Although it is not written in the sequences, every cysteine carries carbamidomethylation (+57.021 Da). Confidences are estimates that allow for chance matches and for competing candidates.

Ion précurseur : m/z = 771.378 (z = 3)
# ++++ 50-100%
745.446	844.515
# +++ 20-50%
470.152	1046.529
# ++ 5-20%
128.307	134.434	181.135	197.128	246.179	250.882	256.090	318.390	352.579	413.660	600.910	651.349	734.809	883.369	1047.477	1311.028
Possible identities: {"(pyro)-QENDVKADVEDGNAVDTGILVK": "weak"}
Precursor neutral mass: 2311.112 Da
Fragment annotation:
| m/z | ion |
|---|---|
| 246.179 | y2 |
| 470.152 | b4 |
| 734.809 | b14++ |
| 745.446 | y7 |
| 844.515 | y8 |
| 883.369 | b8 |

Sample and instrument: Organisms in this study: Spodoptera frugiperda and Trichoplusia ni. Conditions of this sample: strain: High Five; material: cells; extract: tryptic peptides, high pH reversed-phase prefractionated; method: MaxQuant Andromeda peak list, HCD FTMS. The digesting enzyme was trypsin. Processing: isotope clusters collapsed and converted to charge 1; other peaks left as measured.